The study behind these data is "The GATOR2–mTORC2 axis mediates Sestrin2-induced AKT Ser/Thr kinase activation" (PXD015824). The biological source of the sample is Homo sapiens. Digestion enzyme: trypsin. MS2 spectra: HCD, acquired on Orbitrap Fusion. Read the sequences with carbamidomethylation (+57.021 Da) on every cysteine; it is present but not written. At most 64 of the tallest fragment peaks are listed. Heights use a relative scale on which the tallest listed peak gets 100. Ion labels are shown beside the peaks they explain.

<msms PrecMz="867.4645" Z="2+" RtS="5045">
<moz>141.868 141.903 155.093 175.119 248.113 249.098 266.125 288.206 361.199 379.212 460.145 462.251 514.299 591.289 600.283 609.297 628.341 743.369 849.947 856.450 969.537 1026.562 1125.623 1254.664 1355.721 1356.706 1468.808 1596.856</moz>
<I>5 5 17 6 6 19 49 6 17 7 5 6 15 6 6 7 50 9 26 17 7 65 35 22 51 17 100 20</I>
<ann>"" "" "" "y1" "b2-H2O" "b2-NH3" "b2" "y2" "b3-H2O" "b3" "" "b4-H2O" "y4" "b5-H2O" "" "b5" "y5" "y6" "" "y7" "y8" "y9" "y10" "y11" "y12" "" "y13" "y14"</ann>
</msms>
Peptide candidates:
#1 HQLTEVGLLDNPELR - near certain, 99%
Mods: none; Monoisotopic mass: 1732.9108 Da; Intensity explained: 86%; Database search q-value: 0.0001; From protein: F-box only protein 22 (FBXO22, Q8NEZ5); Location: 204-218; Protein's organism: Homo sapiens